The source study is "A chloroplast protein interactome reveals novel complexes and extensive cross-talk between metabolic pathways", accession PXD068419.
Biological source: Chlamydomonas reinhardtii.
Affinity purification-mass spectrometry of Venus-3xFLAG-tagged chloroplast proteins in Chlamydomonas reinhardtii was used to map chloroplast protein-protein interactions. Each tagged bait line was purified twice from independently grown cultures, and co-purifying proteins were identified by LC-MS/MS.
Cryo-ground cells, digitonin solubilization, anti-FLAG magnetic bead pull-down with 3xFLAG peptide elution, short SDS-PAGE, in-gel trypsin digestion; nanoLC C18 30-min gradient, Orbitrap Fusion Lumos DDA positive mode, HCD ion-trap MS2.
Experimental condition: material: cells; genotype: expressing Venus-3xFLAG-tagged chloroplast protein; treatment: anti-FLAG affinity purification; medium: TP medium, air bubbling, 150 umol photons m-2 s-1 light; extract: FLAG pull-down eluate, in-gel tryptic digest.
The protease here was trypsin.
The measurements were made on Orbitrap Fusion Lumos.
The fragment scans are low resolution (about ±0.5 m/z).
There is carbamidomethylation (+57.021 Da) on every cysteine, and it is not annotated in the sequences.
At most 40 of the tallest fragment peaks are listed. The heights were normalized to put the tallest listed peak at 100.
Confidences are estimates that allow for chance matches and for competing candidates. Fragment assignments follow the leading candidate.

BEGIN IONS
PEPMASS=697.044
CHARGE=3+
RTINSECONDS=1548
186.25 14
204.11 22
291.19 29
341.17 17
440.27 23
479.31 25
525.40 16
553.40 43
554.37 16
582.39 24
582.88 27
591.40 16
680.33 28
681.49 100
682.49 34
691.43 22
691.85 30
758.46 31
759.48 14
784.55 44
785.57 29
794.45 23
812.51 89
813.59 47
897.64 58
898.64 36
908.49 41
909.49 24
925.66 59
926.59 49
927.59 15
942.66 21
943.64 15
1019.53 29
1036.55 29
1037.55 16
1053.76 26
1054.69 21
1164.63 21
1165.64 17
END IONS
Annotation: 204.11 y2 +GK; 291.19 y3 +S; 479.31 y5 +ST; 680.33 y7 +SN; 794.45 y8 +N; 908.49 y9 +N; 1036.55 y10 +Q; 1164.63 y11 +K; 440.27 b4; 553.40 b5 +I; 681.49 b6 +Q; 812.51 b7 +M; 925.66 b8 +L; 1053.76 b9 +K; 591.40 b10++ +Q; 1019.53 y10-NH3; 525.40 a5; 784.55 a7; 897.64 a8; 186.25 a2 or y2-H2O; 582.39 b10-H2O++ or y16-H2O+++; 691.43 precursor-H2O+++; 554.37 b5 isotope; 682.49 b6 isotope; 813.59 b7 isotope; 909.49 y9 isotope; 1037.55 y10 isotope; 1054.69 b9 isotope; 1165.64 y11 isotope
Matches:
1. GRLLIQMLKQNNSNSTSGK: confident
Intensity explained: 77%; Cleavages seen: 12 of 18; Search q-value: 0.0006; Observed mass: 2088.110 Da